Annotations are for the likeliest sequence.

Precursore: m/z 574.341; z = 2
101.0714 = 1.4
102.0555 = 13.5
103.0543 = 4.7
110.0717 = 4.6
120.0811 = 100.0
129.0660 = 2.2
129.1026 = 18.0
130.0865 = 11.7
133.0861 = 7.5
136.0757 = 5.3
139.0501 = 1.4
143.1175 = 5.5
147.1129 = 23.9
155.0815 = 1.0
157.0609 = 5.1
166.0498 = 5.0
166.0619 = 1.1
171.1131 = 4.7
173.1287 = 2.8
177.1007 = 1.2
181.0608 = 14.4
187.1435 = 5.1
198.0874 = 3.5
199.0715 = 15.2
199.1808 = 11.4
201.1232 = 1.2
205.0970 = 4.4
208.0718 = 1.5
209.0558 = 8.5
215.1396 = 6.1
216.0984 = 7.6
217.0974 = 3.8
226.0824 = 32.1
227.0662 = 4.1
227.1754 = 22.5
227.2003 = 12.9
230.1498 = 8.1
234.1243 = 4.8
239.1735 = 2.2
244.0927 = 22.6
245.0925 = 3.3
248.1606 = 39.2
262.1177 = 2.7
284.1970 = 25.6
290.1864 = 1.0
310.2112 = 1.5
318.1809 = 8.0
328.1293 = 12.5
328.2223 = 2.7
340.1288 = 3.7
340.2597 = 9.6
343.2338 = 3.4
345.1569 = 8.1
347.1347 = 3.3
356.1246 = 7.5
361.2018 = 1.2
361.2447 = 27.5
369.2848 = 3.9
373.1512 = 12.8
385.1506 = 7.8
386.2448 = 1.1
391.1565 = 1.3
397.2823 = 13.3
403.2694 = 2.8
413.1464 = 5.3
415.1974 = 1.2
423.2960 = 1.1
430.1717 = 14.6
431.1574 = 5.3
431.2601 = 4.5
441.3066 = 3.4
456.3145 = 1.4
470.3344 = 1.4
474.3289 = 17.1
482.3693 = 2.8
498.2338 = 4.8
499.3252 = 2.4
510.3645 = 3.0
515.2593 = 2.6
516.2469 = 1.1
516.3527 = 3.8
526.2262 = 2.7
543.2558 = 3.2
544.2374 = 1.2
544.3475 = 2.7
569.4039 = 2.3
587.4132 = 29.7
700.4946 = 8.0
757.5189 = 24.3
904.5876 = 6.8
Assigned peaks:
120.0811: imm(F)
248.1606: y2
226.0824: b2-H2O
587.4132: y5
361.2447: y3
284.1970: int GIL
757.5189: y7
147.1129: y1
244.0927: b2
227.1754: int IL
129.1026: y1-H2O
474.3289: y4
430.1717: b4-H2O
102.0555: a1
397.2823: int GILL
373.1512: b3-H2O
130.0865: y1-NH3
199.1808: int IL-CO
340.2597: int ILL
230.1498: y2-H2O
700.4946: y6
318.1809: int FGI
216.0984: a2
904.5876: y8
215.1396: int LT
143.1175: int GI-CO
431.1574: b4-NH3
187.1435: int LT-CO
234.1243: int NF-CO
171.1131: int GI
205.0970: int FG
227.0662: b2-NH3
441.3066: int LLLT
343.2338: y3-H2O
543.2558: b5-H2O
328.2223: int LLT
262.1177: int NF
569.4039: y5-H2O
310.2112: int LLT-H2O
456.3145: y4-H2O
177.1007: int FG-CO
544.2374: b5-NH3
Leading candidate: ENFGILLLTK
P(correct): 99%
Mods: none | Elemental formula: C54H90N12O15 | Calculated monoisotopic mass: 1146.6649 Da | Cleavages seen: 8 of 9 | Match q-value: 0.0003 | Precursor neutral mass: 1146.667 Da | Residues the ladder does not order: E1-N2

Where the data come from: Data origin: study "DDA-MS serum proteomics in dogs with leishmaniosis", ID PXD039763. The sample derives from Canis lupus familiaris. Serum from healthy and Leishmania-infected dogs was pooled and processed by enrichment and fractionation to build a DDA spectral library for later SWATH-MS. Experimental condition: material: serum; extract: SCX elution 100 mM NH4HCO3. Protease: trypsin. Acquisition instrument: Q Exactive.